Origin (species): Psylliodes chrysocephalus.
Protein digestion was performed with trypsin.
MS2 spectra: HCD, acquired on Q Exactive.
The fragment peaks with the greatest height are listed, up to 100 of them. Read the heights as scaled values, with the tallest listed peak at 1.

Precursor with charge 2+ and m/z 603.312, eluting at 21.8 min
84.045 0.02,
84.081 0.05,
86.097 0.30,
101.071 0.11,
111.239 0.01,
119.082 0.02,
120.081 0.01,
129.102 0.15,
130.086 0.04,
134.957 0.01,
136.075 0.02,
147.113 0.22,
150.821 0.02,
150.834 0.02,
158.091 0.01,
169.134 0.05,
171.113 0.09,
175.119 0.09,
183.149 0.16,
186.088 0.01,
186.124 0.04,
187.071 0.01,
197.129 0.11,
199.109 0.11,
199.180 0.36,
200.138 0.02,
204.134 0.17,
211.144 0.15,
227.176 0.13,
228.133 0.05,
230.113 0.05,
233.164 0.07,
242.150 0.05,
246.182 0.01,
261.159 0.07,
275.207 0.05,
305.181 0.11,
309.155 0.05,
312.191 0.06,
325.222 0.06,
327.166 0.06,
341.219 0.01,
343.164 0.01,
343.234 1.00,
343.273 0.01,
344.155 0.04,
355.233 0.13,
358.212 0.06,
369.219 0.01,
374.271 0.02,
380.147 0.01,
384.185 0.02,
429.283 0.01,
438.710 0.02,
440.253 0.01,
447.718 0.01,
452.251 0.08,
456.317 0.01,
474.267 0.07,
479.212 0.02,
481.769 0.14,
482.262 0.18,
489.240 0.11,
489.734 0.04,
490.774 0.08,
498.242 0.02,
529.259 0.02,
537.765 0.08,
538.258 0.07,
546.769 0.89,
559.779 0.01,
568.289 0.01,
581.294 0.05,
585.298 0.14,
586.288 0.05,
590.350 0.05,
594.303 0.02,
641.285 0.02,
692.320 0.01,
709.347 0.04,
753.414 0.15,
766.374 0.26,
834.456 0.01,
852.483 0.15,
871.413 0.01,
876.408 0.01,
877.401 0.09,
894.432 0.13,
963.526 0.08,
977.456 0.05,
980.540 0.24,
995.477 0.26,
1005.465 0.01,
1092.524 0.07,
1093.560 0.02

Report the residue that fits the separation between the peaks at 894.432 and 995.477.
The spacing of 101.045 matches threonine (T), whose residue mass is 101.048.

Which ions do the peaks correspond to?
147.11	y1 +K
204.13	y2 +G
305.18	y3 +T
452.25	y4 +F
581.29	y5 +E
709.35	y6 +Q
766.37	y7 +G
894.43	y8 +Q
447.72	y8²⁺
995.48	y9 +T
498.24	y9²⁺
1092.52	y10 +P
546.77	y10²⁺
211.14	b2 +LP
312.19	b3 +T
440.25	b4 +Q
129.10	y1-H2O
130.09	y1-NH3
186.12	y2-H2O
692.32	y6-NH3
877.40	y8-NH3
438.71	y8-H2O²⁺
489.24	y9-H2O²⁺
489.73	y9-NH3²⁺
537.77	y10-H2O²⁺
538.26	y10-NH3²⁺
183.15	a2
594.30	parent-H2O²⁺
158.09	internal-QG-CO
171.11	internal-PT-CO
186.09	internal-QG
199.11	internal-PT
230.11	internal-TQ
309.16	internal-PTQ-H2O
327.17	internal-PTQ
384.19	internal-PTQG
641.29	internal-PTQGQE
84.05	immonium E-H2O
84.08	immonium K-NH3
86.10	immonium L/I
101.07	immonium Q
120.08	immonium F

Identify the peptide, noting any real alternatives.
LPTQGQEFTGK
Certainty: confident, 99%
Another precursor seems to contribute: IIQVYSEVKK, 2+, precursor 603.86. Ions: b2 227.18, y2 275.21, b3 355.23, y5 590.35, y6 753.41, y7 852.48, y8 980.54